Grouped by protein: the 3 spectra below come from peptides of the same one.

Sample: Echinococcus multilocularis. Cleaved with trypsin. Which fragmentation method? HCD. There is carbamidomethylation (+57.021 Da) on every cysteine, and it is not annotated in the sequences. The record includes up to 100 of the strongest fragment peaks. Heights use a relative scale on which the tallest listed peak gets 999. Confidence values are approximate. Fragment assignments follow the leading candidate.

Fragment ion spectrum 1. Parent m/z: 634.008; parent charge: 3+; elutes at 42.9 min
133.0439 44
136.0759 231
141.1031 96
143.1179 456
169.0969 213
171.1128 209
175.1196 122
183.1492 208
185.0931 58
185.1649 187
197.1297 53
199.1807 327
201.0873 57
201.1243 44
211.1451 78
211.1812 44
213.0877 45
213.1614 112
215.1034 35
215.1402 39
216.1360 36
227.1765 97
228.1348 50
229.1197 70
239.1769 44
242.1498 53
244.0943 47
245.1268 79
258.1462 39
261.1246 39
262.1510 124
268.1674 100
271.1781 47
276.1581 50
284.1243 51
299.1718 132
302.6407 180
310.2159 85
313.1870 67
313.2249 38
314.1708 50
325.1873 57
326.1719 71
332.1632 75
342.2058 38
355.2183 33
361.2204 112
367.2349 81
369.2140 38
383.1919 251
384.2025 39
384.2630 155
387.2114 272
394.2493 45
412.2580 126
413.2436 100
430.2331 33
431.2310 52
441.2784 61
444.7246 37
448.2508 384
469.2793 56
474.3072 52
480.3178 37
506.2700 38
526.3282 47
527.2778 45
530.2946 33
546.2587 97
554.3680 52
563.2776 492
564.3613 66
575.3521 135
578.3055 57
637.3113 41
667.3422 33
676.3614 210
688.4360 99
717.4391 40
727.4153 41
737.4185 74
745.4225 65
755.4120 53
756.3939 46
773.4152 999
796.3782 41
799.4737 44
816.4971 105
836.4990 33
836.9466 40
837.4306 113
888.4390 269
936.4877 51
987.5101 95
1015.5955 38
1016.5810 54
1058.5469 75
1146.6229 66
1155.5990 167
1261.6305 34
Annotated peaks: 175.1196 (y1+ +R), 262.1510 (y2+ +S), 361.2204 (y3+ +V), 448.2508 (y4+ +S), 563.2776 (y5+ +D), 676.3614 (y6+ +L), 773.4152 (y7+ +P), 387.2114 (y7++), 888.4390 (y8+ +D), 444.7246 (y8++), 987.5101 (y9+ +V), 1058.5469 (y10+ +A), 1155.5990 (y11+ +P), 578.3055 (y11++), 171.1128 (b2+ +GI), 242.1498 (b3+ +A), 299.1718 (b4+ +G), 412.2580 (b5+ +L), 469.2793 (b6+ +G), 745.4225 (b8+ +IY), 245.1268 (y2-NH3+), 756.3939 (y7-NH3+), 394.2493 (b5-H2O+), 727.4153 (b8-H2O+), 143.1179 (a2+), 271.1781 (a4+), 384.2630 (a5+), 441.2784 (a6+), 141.1031 (int(PA-CO)), 169.0969 (int(PA)), 183.1492 (int(PL-CO)), 185.0931 (int(DP-CO)), 201.1243 (int(LD-CO)), 211.1451 (int(PL)), 213.0877 (int(DP)), 215.1034 (int(VD)), 228.1348 (int(GLG)), 229.1197 (int(LD)), 261.1246 (int(YP)), 268.1674 (int(PAV)), 326.1719 (int(DPL)), 332.1632 (int(YPA)), 383.1919 (int(PAVD)), 431.2310 (int(GIYP)), 136.0759 (immonium Y)
Best hit: GIAGLGIYPAVDPLDSVSR [0.90]
Probably mixed in: IVEALIDQAQQLTLVSR, 3+, precursor 633.03. Ions: 213.1614 (b2+), 575.3521 (y5+), 688.4360 (y6+), 816.4971 (y7+), 1015.5955 (y9+)

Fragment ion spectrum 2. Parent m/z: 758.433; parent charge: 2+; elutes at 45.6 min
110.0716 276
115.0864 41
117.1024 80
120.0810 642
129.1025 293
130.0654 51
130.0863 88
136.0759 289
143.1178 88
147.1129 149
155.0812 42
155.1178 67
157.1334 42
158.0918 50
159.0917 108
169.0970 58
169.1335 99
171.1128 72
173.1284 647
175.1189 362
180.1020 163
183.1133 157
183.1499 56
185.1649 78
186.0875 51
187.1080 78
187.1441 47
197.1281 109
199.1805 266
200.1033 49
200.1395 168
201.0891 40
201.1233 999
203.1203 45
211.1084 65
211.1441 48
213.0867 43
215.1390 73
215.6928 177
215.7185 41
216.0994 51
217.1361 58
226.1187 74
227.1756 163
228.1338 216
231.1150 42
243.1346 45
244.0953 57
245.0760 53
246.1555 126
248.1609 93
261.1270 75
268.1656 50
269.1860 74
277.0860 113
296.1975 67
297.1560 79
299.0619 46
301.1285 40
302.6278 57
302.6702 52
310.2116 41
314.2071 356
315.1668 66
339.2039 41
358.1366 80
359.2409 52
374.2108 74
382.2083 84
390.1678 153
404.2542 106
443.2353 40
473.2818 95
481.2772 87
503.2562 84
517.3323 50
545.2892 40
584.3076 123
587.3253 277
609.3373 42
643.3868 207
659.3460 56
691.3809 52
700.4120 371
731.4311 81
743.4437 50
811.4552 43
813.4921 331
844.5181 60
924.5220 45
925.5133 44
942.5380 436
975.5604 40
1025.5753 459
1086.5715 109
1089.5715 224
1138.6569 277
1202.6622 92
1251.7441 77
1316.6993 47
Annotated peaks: 175.1189 (y1+ +R), 246.1555 (y2+ +A), 359.2409 (y3+ +I), 473.2818 (y4+ +N), 587.3253 (y5+ +N), 700.4120 (y6+ +I), 813.4921 (y7+ +L), 942.5380 (y8+ +E), 1089.5715 (y9+ +M(ox)), 545.2892 (y9++), 1202.6622 (y10+ +I), 201.1233 (b2+ +TV), 314.2071 (b3+ +I), 158.0918 (y1-NH3+), 924.5220 (y8-H2O+), 925.5133 (y8-NH3+), 1138.6569 (y10-CH4SO+), 1251.7441 (y11-CH4SO+), 183.1133 (b2-H2O+), 296.1975 (b3-H2O+), 1025.5753 (b9-H2O+), 173.1284 (a2+), 199.1805 (int(II-CO)), 200.1395 (int(IN-CO)), 215.1390 (int(EL-CO)), 227.1756 (int(II)), 228.1338 (int(IN)), 243.1346 (int(EL)), 261.1270 (int(IM(ox))), 277.0860 (int(M(ox)E)), 374.2108 (int(IIM(ox))), 390.1678 (int(IM(ox)E)), 503.2562 (int(IIM(ox)E))
Best hit: TVIIM(ox)ELINNIAR [0.99]

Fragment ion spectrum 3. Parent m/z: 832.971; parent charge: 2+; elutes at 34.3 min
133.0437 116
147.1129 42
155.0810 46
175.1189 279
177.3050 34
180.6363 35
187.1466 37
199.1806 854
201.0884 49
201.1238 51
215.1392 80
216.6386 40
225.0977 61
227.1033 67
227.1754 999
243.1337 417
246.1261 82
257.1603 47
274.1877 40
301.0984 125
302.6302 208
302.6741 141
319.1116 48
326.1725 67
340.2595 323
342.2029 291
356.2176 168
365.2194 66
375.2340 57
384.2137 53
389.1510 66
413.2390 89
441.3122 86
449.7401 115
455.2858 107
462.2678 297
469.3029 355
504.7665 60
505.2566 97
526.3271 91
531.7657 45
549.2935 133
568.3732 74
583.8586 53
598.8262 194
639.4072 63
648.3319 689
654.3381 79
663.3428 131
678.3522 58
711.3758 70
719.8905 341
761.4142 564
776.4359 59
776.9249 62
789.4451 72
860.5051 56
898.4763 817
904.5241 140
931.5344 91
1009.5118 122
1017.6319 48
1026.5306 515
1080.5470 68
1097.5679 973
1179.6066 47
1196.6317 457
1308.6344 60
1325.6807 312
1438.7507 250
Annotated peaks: 175.1189 (y1+ +R), 274.1877 (y2+ +V), 375.2340 (y3+ +T), 462.2678 (y4+ +S), 648.3319 (y6+ +GE), 761.4142 (y7+ +L), 898.4763 (y8+ +H), 449.7401 (y8++), 1026.5306 (y9+ +Q), 1097.5679 (y10+ +A), 549.2935 (y10++), 1196.6317 (y11+ +V), 598.8262 (y11++), 1325.6807 (y12+ +E), 663.3428 (y12++), 1438.7507 (y13+ +L), 719.8905 (y13++), 776.4359 (y14++ +I), 227.1754 (b2+ +LI), 340.2595 (b3+ +L), 469.3029 (b4+ +E), 568.3732 (b5+ +V), 639.4072 (b6+ +A), 904.5241 (b8+ +QH), 257.1603 (y2-NH3+), 1009.5118 (y9-NH3+), 504.7665 (y9-H2O++), 505.2566 (y9-NH3++), 1080.5470 (y10-NH3+), 1179.6066 (y11-NH3+), 654.3381 (y12-H2O++), 711.3758 (y13-NH3++), 199.1806 (a2+), 201.1238 (int(TV)), 215.1392 (int(LE-CO)), 243.1337 (int(LE)), 342.2029 (int(LEV)), 356.2176 (int(ILE)), 413.2390 (int(LEVA)), 455.2858 (int(ILEV))
Best hit: LILEVAQHLGESTVR [0.99]

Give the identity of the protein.
ATP synthase subunit beta (EmuJ_000752000, A0A068YCF1).

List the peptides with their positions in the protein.
LILEVAQHLGESTVR (87-101), TVIIMELINNIAR (205-217), GIAGLGIYPAVDPLDSVSR (380-398).

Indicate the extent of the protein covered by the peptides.
47 of 524 residues (9%).